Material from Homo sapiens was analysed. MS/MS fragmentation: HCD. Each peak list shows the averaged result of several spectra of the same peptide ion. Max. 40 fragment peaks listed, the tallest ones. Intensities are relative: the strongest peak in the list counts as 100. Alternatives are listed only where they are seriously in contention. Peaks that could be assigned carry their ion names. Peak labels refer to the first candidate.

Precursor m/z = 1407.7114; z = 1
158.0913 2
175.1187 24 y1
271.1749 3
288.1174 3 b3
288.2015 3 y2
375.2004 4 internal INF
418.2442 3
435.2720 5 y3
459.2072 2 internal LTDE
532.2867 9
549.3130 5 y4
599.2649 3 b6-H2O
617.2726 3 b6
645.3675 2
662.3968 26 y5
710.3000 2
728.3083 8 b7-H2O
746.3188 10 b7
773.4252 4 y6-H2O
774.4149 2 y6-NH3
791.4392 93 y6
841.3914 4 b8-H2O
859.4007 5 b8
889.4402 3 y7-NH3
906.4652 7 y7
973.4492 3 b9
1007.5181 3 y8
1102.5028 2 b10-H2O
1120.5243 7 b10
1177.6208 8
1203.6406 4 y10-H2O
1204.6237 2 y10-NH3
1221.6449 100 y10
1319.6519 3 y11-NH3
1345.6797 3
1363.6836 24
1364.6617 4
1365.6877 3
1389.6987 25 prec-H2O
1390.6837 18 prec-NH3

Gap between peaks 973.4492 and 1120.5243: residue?
Here the gap is 147.0751, a match for phenylalanine (F) with its residue mass of 147.0684.

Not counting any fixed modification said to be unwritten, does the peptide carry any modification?
Negative.

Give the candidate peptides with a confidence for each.
1. ADTLTDEINFLR [99%]

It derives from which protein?
Keratin, type II cytoskeletal 6A (KRT6A, P02538), residues 288 to 299; it is shared, with other genes numbering 2.

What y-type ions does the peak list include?
y1, y2, y3, y4, y5, y6, y7, y8 and y10.

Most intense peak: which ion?
m/z 1221.6449 is labelled y10, which refers to the last 10 residues (TLTDEINFLR), charge 1+.